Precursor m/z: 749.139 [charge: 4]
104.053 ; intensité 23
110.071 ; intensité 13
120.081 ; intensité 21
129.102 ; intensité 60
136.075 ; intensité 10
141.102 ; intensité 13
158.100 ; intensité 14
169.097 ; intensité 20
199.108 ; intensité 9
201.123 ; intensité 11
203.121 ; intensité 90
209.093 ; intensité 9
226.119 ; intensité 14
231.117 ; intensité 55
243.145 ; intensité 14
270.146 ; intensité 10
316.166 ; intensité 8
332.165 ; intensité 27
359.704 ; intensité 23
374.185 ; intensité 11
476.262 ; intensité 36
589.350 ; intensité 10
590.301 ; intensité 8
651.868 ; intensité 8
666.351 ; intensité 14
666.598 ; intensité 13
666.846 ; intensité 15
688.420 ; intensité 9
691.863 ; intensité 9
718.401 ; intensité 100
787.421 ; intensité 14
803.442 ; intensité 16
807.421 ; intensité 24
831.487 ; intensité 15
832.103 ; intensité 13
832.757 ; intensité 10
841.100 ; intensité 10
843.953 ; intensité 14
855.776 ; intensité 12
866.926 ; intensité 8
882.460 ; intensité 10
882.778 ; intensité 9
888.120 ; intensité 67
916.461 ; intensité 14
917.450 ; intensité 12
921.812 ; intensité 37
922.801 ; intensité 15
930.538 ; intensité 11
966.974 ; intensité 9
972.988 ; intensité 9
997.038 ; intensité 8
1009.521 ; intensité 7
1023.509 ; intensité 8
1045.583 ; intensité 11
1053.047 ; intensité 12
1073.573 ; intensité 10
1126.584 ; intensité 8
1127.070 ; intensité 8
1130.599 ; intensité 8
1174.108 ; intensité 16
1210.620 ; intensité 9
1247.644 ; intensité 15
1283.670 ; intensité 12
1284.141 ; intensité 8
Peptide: MVTPAFSDCINKLGVDEKDVIPFGRNK
Match confidence: very high
Competing matches: nothing close
PTMs: none | Theoretical neutral mass: 2992.5150 Da | Matched intensity: 65% | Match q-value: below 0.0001 | Protein match: Formate--tetrahydrofolate ligase (fhs, B2UN63) | Protein's organism: Akkermansia muciniphila | Measured neutral mass: 2992.527 Da | Residues whose order the peaks leave open: M1-V2, D8-L13, G14-D16, E17-K18, D19-V20, P22-K27
Peaks accounted for: y6 = 718.401, y6^2 = 359.704, y7 = 831.487, y9 = 1045.583, y11^2 = 651.868, y14^2 = 787.421, y20^2 = 1130.599, y21^2 = 1174.108, y22^2 = 1247.644, y22^3 = 832.103, y23^3 = 855.776, y24^3 = 888.120, y24^4 = 666.351, y25^3 = 921.812, b2 = 231.117, b3 = 332.165, y1-H2O = 129.102, y2-H2O = 243.145, a2 = 203.121, int(PA-CO) = 141.102, int(PA) = 169.097, int(TP) = 199.108, int(VT) = 201.123, int(TPA) = 270.146, int(PAF) = 316.166, immonium M = 104.053, immonium F = 120.081, y24^4 isotope = 666.598, y24^4 2nd isotope = 666.846

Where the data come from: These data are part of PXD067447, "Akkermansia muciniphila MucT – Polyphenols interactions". The sample was taken from Akkermansia muciniphila ATCC BAA-835. Sample details: strain: MucT (ATCC BAA-835); material: cells; medium: basal medium; treatment: vehicle control; time: 21 h. Digestion of the proteins employed trypsin. Fragmentation: HCD; instrument: Orbitrap Exploris 480.